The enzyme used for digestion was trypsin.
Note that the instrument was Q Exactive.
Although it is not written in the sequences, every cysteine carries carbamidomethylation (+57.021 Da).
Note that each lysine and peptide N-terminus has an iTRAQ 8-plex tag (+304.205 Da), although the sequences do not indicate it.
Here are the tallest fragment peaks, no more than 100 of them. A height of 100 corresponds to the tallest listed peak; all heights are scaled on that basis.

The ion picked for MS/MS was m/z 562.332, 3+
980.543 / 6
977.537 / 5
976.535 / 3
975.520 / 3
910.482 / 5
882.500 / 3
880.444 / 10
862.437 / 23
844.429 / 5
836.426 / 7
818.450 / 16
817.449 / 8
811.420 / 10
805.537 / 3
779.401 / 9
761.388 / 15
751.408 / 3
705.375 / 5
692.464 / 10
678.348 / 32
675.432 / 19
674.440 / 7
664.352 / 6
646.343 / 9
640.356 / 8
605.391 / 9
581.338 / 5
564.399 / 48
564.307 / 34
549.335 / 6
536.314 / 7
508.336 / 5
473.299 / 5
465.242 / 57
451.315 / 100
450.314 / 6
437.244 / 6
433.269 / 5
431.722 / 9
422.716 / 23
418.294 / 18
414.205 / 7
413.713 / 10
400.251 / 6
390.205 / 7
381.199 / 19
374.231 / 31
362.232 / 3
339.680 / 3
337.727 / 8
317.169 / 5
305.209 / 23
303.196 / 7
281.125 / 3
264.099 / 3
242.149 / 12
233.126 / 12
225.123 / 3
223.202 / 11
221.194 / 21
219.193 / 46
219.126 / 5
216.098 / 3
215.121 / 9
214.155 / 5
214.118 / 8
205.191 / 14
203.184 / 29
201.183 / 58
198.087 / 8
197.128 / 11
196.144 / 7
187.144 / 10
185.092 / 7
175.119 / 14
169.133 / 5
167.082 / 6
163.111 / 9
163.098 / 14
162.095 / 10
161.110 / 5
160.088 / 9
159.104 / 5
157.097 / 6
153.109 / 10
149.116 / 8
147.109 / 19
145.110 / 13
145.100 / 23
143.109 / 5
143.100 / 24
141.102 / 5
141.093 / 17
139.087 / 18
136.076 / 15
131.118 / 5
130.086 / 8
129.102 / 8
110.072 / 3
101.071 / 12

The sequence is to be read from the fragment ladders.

Precursor m/z 562.332, charge 3+, neutral mass 1683.974 Da.

Beginning at water plus a proton (19.018), read the y ions from the C-terminus:
y1 451.315: +432.297 = K(+304.21)
y2 564.399: +113.084 = L/I
y3 692.464: +128.065 = Q
y4 805.537: +113.073 = L/I
MH+ - last y ion: 879.44 = a gap (residues unknown)

Stepping through the b ions from the N-terminus, beginning from a proton (1.007):
b1 465.242: +464.235 = C(+57.02) with the terminal +304.21
b2 564.307: +99.065 = V
b3 678.348: +114.041 = N
b4 779.401: +101.053 = T
b5 880.444: +101.043 = T

The peptide assignment is CVNTTLQIK, for which the calculated mass is 1683.980 Da. These steps cannot tell L from I.

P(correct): 0.99
Annotated peaks:
  451.315 y1
  564.399 y2
  692.464 y3
  805.537 y4
  465.242 b1
  564.307 b2
  678.348 b3
  779.401 b4
  880.444 b5
  675.432 y3-NH3
  761.388 b4-H2O
  862.437 b5-H2O
  975.520 b6-H2O
  437.244 a1
  536.314 a2
  751.408 a4
  101.071 immonium Q
  305.209 whole tag